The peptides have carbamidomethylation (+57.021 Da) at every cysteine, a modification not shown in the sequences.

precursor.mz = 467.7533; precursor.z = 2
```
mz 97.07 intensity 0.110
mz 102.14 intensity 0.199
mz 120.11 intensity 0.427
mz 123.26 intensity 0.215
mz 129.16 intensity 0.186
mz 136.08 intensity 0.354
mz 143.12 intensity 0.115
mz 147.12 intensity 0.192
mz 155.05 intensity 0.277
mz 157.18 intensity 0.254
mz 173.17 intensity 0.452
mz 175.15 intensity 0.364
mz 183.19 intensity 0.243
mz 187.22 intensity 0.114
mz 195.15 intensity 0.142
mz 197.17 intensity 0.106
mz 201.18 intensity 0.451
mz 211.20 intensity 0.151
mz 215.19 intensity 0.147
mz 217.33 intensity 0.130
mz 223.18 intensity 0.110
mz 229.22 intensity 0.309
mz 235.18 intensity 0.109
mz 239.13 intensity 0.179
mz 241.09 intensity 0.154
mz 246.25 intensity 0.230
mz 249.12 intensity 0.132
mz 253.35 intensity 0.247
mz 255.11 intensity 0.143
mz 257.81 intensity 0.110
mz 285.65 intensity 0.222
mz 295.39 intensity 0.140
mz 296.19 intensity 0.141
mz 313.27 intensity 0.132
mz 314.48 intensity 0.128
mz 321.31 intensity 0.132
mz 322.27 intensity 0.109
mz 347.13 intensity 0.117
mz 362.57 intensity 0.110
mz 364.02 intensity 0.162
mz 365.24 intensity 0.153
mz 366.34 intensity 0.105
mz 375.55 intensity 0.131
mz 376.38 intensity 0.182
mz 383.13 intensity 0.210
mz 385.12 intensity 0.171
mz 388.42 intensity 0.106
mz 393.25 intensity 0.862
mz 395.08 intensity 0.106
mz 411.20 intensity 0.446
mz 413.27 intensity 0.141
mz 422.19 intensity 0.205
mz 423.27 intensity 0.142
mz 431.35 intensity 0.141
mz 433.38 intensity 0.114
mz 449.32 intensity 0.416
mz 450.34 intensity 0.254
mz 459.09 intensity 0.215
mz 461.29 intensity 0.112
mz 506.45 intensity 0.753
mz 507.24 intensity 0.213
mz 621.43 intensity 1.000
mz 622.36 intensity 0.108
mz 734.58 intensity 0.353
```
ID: EALDLFAR, 99%
Molecular formula: C42H67N11O13; Calculated mass: 933.4920 Da; Explained intensity: 44%; Protein match: oligopeptidase A (DR_1659, Q9RTU7); Residues: 517-524; Protein's organism: Deinococcus radiodurans
Fragment annotation: [(102.14, "a1"), (120.11, "F immonium"), (157.18, "y1-H2O"), (173.17, "a2"), (175.15, "y1"), (183.19, "b2-H2O"), (201.18, "b2"), (229.22, "y2-NH3"), (246.25, "y2"), (296.19, "b3-H2O"), (393.25, "y3"), (459.09, "parent-H2O^2+"), (506.45, "y4"), (621.43, "y5"), (622.36, "y5 iso1"), (734.58, "y6")]

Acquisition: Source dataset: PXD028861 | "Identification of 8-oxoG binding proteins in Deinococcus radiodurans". Sample from Deinococcus radiodurans R1 = ATCC 13939 = DSM 20539. The study searches for proteins in Deinococcus radiodurans that preferentially bind RNA carrying the oxidative lesion 8-oxoG. Whole-cell lysates were pulled down with biotinylated RNA oligonucleotides carrying 8-oxoG or unmodified guanine, and the bound proteins were identified by LC-MS/MS and compared between the two baits. Proteins were subjected to digestion with trypsin. Dissociation method: HCD. Low-resolution MS/MS; allow 0.5 m/z on fragment masses.